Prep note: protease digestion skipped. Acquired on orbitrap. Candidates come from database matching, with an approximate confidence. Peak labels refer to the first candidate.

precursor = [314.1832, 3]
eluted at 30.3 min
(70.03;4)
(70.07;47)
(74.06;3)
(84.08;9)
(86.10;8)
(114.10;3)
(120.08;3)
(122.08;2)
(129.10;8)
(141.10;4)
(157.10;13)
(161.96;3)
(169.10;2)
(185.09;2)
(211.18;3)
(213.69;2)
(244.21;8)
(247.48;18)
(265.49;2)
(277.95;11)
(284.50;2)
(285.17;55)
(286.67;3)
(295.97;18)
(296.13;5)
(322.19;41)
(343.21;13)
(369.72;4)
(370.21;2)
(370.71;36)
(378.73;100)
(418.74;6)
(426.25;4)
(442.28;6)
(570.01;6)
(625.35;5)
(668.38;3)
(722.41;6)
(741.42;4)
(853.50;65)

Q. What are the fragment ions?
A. y4 at 442.28 | y6²⁺ at 343.21 | y7²⁺ at 378.73 | y8 at 853.50 | y8³⁺ at 285.17 | b2 at 185.09 | y6-NH3 at 668.38 | y7-H2O²⁺ at 369.72 | y7-NH3²⁺ at 370.21 | y8-NH3²⁺ at 418.74 | a2 at 157.10 | internal PA-CO at 141.10 | internal PA at 169.10 | immonium P at 70.07 | immonium L/I at 86.10

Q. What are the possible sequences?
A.
* SPASRGPRL, secure